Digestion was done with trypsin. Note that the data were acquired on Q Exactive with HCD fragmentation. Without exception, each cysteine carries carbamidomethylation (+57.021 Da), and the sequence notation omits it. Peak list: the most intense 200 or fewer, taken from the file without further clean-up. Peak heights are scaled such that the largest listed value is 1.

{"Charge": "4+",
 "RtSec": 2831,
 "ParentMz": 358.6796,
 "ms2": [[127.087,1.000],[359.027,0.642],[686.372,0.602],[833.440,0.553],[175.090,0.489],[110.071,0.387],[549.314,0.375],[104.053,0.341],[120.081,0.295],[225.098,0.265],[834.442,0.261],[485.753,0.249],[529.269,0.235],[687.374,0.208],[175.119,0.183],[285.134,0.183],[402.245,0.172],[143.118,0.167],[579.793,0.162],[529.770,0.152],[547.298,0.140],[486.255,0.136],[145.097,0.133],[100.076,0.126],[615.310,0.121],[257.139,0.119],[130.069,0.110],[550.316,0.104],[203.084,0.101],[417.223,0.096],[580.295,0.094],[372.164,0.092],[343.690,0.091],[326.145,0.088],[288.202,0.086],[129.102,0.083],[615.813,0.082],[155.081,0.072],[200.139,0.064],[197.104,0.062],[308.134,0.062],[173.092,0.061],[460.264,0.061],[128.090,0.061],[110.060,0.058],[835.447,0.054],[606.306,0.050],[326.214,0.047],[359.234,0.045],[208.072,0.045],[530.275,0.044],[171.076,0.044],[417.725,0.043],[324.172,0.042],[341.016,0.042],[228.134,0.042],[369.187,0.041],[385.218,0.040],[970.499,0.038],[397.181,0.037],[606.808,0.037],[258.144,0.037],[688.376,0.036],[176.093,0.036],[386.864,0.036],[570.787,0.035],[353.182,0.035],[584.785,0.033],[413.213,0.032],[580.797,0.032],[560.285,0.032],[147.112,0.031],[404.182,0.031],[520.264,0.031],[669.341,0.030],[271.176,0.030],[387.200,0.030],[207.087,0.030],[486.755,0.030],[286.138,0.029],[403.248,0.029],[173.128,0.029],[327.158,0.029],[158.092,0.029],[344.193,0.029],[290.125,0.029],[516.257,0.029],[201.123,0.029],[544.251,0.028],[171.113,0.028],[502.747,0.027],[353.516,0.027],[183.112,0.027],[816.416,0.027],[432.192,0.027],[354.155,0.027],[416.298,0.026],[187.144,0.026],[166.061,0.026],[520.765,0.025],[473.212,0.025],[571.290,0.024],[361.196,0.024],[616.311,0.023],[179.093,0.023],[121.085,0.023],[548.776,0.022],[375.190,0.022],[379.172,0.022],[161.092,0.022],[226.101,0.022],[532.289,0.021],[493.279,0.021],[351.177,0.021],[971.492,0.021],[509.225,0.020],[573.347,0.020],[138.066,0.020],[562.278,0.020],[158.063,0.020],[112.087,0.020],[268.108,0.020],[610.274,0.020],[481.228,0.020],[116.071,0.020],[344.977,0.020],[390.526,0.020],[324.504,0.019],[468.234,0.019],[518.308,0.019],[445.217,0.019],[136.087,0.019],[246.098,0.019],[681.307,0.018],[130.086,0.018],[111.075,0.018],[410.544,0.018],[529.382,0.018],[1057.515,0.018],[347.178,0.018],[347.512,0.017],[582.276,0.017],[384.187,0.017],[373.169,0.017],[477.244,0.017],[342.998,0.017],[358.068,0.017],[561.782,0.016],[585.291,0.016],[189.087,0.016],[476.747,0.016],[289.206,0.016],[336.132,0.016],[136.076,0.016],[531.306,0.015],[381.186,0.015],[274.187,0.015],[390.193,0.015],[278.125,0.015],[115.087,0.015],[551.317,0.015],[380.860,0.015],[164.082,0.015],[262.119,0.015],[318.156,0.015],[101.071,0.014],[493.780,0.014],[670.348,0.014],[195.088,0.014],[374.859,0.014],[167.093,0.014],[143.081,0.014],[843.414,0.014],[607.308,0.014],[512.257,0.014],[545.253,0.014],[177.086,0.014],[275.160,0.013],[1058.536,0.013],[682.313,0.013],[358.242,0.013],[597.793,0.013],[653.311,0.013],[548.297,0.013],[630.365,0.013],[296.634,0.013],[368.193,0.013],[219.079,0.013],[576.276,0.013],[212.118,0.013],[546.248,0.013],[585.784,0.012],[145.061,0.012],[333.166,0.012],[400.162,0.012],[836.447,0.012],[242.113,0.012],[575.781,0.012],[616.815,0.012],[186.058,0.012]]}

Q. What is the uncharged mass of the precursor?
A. Applying (m/z − 1.00728) × 4 yields 1430.689 Da.

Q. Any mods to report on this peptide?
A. The answer is no.

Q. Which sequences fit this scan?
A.
1. AMATSHFHFNLR [almost certain, 99%]

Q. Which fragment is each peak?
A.
104.053,imm. M
110.071,imm. H
111.075,imm. H isotope
112.087,imm. R-NH3
120.081,imm. F
121.085,imm. F isotope
145.097,int(AT-CO)
155.081,int(AT-H2O)
158.092,y1-NH3+
161.092,int(TS-CO)
171.076,int(TS-H2O)
173.092,int(AT)
175.090,a2+
175.119,y1+
176.093,a2+ isotope
189.087,int(TS)
197.104,int(SH-CO)
200.139,int(NL-CO)
203.084,b2+
207.087,int(SH-H2O)
225.098,int(SH)
226.101,int(SH) isotope
228.134,int(NL)
257.139,int(HF-CO)
258.144,int(HF-CO) isotope
262.119,int(FN)
271.176,y2-NH3+
275.160,y4++
285.134,int(HF)
286.138,int(HF) isotope
288.202,y2+
289.206,y2+ isotope
308.134,int(TSH-H2O)
324.172,y7+++
324.504,y7+++ isotope
326.145,int(TSH)
343.690,y5++
344.193,y5++ isotope
353.182,y8+++
353.516,y8+++ isotope
354.155,int(SHF-H2O)
372.164,int(SHF)
373.169,int(SHF) isotope
385.218,y3-NH3+
386.864,y9+++
387.200,y9+++ isotope
397.181,int(ATSH)
402.245,y3+
403.248,y3+ isotope
410.544,y10+++
417.223,y6++
417.725,y6++ isotope
473.212,int(TSHF)
477.244,y7-NH3++
485.753,y7++
486.255,y7++ isotope
486.755,y7++ 2nd isotope
509.225,int(SHFH)
512.257,int(HFNL)
520.264,y8-H2O++
520.765,y8-H2O++ isotope
529.269,y8++
529.770,y8++ isotope
530.275,y8++ 2nd isotope
531.306,y4-H2O+
532.289,y4-NH3+
546.248,int(FHFN)
549.314,y4+
550.316,y4+ isotope
551.317,y4+ 2nd isotope
570.787,y9-H2O++
571.290,y9-H2O++ isotope
579.793,y9++
580.295,y9++ isotope
580.797,y9++ 2nd isotope
606.306,y10-H2O++
606.808,y10-H2O++ isotope
607.308,y10-H2O++ 2nd isotope
615.310,y10++
615.813,y10++ isotope
616.311,y10++ 2nd isotope
616.815,y10++ 3rd isotope
669.341,y5-NH3+
670.348,y5-NH3+ isotope
686.372,y5+
687.374,y5+ isotope
688.376,y5+ 2nd isotope
816.416,y6-NH3+
833.440,y6+
834.442,y6+ isotope
835.447,y6+ 2nd isotope
836.447,y6+ 3rd isotope
970.499,y7+

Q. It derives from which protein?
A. Collagen alpha-5(VI) chain (COL6A5, A8TX70), residues 179 to 190.

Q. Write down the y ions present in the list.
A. y1, y2, y3, y4, y5, y6, y7, y8, y9 and y10.